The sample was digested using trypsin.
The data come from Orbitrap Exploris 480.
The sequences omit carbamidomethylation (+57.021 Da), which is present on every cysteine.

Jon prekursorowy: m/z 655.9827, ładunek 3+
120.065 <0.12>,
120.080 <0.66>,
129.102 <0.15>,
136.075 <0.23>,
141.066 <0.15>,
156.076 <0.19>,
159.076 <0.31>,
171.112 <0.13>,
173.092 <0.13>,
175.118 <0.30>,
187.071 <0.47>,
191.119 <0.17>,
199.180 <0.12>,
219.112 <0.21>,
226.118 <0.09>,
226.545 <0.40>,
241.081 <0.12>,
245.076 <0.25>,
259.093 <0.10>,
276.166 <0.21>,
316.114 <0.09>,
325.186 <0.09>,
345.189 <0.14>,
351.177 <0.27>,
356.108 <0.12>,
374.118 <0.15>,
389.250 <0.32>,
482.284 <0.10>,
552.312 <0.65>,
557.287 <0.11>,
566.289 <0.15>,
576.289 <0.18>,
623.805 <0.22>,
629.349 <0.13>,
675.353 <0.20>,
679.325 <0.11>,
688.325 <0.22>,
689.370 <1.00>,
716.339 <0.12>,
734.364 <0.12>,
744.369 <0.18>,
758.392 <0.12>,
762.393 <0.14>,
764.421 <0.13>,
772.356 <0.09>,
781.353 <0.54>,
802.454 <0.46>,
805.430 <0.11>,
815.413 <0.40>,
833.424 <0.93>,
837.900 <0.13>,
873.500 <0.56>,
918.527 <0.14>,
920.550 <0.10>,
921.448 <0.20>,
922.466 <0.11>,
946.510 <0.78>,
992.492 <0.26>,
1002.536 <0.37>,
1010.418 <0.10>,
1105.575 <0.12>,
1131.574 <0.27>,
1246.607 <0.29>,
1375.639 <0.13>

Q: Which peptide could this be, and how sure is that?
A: FASPEEAEIAYEFGHIR
Assignment confidence: confident, 99%

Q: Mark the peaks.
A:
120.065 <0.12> ?,
120.080 <0.66> imm F,
129.102 <0.15> ?,
136.075 <0.23> imm Y,
141.066 <0.15> ?,
156.076 <0.19> ?,
159.076 <0.31> ?,
171.112 <0.13> ?,
173.092 <0.13> ?,
175.118 <0.30> y1+,
187.071 <0.47> ?,
191.119 <0.17> a2+,
199.180 <0.12> ?,
219.112 <0.21> b2+,
226.118 <0.09> ?,
226.545 <0.40> ?,
241.081 <0.12> ?,
245.076 <0.25> ?,
259.093 <0.10> ?,
276.166 <0.21> ?,
316.114 <0.09> ?,
325.186 <0.09> ?,
345.189 <0.14> ?,
351.177 <0.27> ?,
356.108 <0.12> ?,
374.118 <0.15> ?,
389.250 <0.32> ?,
482.284 <0.10> y4+,
552.312 <0.65> ?,
557.287 <0.11> ?,
566.289 <0.15> ?,
576.289 <0.18> ?,
623.805 <0.22> ?,
629.349 <0.13> y5+,
675.353 <0.20> ?,
679.325 <0.11> ?,
688.325 <0.22> ?,
689.370 <1.00> ?,
716.339 <0.12> ?,
734.364 <0.12> ?,
744.369 <0.18> ?,
758.392 <0.12> y6+,
762.393 <0.14> ?,
764.421 <0.13> ?,
772.356 <0.09> ?,
781.353 <0.54> ?,
802.454 <0.46> ?,
805.430 <0.11> ?,
815.413 <0.40> ?,
833.424 <0.93> ?,
837.900 <0.13> ?,
873.500 <0.56> ?,
918.527 <0.14> ?,
920.550 <0.10> ?,
921.448 <0.20> y7+,
922.466 <0.11> ?,
946.510 <0.78> ?,
992.492 <0.26> y8+,
1002.536 <0.37> ?,
1010.418 <0.10> ?,
1105.575 <0.12> y9+,
1131.574 <0.27> ?,
1246.607 <0.29> ?,
1375.639 <0.13> ?

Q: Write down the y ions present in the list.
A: y1, y4, y5, y6, y7, y8 and y9.